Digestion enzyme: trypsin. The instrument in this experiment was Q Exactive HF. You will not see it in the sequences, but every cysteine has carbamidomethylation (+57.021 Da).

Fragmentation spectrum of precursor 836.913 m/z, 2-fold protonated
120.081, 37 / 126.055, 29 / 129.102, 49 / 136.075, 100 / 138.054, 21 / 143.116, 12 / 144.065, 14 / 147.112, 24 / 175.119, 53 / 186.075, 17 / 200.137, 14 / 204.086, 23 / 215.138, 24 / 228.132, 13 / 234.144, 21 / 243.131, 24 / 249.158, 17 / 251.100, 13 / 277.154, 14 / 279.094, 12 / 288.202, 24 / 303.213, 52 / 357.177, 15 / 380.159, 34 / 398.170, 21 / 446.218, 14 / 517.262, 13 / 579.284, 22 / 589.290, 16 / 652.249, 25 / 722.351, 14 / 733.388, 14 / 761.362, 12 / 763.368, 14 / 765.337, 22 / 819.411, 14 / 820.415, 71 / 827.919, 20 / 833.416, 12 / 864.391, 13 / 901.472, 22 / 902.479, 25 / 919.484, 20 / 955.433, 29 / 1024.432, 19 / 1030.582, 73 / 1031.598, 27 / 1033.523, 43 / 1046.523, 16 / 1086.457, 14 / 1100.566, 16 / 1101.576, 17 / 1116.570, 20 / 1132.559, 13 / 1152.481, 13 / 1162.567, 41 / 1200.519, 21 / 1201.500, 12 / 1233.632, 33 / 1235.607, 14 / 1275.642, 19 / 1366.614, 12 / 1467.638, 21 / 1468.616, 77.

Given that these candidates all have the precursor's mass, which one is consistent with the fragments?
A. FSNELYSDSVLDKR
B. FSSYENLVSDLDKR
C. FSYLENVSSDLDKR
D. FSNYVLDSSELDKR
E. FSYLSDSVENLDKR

C, which is FSYLENVSSDLDKR. Match counts for b and y ions: 4 for A, 4 for B, 11 for C, 3 for D and 6 for E.

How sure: secure, 99%
Assigned peaks: 120.08 [imm(F)], 136.08 [imm(Y)], 175.12 [y1], 303.21 [y2], 357.18 [int(LEN)], 380.16 [b3-H2O], 398.17 [b3], 517.26 [y9(2+)], 733.39 [y6], 763.37 [y13(2+)], 820.42 [y7], 901.47 [y8-H2O], 919.48 [y8], 1033.52 [y9], 1162.57 [y10], 1275.64 [y11]